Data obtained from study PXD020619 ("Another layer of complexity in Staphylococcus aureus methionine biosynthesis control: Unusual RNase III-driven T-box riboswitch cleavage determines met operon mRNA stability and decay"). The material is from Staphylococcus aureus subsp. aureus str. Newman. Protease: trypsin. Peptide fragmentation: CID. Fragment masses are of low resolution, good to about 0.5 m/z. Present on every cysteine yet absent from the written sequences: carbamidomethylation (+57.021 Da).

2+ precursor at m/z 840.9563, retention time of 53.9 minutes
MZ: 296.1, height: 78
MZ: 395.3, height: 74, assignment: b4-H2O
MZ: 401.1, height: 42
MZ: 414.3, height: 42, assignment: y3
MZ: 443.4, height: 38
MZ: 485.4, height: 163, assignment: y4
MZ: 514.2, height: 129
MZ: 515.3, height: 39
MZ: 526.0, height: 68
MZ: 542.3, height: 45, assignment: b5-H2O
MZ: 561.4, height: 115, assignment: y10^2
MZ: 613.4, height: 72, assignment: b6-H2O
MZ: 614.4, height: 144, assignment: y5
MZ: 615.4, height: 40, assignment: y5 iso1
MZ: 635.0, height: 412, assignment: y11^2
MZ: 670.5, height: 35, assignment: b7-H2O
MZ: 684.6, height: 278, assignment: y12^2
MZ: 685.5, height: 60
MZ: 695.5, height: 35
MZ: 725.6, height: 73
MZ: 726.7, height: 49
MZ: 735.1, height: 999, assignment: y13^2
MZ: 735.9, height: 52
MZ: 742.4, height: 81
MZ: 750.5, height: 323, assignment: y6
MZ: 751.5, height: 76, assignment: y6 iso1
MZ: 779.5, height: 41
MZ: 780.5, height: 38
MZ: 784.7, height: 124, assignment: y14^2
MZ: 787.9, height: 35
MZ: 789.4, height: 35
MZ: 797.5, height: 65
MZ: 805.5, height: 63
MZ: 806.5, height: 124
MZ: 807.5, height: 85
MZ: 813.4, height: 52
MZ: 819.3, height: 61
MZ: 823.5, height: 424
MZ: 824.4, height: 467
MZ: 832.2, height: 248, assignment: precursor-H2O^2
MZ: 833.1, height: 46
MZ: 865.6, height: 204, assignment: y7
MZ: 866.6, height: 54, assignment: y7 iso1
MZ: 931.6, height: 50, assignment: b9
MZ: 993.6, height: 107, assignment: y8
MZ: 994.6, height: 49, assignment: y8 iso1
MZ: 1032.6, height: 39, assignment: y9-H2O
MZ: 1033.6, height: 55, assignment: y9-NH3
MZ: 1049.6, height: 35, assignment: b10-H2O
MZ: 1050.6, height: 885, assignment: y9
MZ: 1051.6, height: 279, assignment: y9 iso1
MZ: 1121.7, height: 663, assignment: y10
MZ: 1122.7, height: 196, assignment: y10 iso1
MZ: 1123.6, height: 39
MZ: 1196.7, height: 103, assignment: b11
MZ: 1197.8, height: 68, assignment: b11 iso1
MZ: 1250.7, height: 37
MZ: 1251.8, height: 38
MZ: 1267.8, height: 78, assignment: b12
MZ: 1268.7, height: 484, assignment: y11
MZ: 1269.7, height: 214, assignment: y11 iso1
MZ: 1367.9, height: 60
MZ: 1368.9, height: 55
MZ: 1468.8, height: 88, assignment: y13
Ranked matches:
  LVTVFAGQDK[Label:13C(6)15N(2)]EATQR[Label:13C(6)15N(4)]: 99%
Precursor error: +1.1 ppm
Explained intensity: 73%
Backbone bonds with an ion: 12 of 14
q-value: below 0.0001
Protein match: Bacilliredoxin SAV1514 (SAV1514, Q99TX9)
Residues whose order the peaks leave open: T13-R15